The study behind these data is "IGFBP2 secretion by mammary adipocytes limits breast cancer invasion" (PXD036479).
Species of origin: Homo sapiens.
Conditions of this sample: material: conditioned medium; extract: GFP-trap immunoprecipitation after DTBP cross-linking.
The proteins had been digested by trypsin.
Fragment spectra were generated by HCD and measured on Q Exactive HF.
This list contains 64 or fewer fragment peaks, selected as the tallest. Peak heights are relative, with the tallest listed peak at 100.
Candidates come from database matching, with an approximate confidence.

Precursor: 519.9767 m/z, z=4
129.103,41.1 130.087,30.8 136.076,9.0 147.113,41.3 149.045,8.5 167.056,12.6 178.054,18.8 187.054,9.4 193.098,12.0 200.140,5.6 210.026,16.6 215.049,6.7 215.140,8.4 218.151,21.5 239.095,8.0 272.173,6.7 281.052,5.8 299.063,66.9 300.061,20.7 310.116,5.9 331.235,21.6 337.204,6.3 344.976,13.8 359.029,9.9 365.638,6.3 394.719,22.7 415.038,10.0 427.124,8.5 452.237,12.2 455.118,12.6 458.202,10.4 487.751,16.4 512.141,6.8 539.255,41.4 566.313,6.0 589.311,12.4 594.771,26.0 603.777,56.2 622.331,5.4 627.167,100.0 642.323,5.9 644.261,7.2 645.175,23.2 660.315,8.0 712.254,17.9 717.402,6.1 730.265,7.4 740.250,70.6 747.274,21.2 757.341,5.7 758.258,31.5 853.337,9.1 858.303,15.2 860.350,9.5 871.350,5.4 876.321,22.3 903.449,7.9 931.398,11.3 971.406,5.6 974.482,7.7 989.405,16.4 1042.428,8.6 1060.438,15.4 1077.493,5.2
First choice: ECCHGDLLECADDRADLAK
P(correct): 0.99
Alternatives: none
Mods: none
Calculated mass: 2075.8711 Da
Precursor mass error: +3.2 ppm
Bonds covered: 11 of 18
Order not shown by the fragments: E1-D6, R14-D16
Interpreted peaks:
147.113,y1
218.151,y2
331.235,y3
337.204,y6 2+
394.719,y7 2+
903.449,y8
452.237,y8 2+
974.482,y9
487.751,y9 2+
1077.493,y10
539.255,y10 2+
603.777,y11 2+
660.315,y12 2+
645.175,b6
758.258,b7
871.350,b8
644.261,b18 3+
129.103,y1-H2O
130.087,y1-NH3
200.140,y2-H2O
594.771,y11-H2O 2+
215.049,b2-H2O
455.118,b4-H2O
512.141,b5-H2O
627.167,b6-H2O
740.250,b7-H2O
853.337,b8-H2O
730.265,a7
310.116,int. HGD
458.202,int. ADDR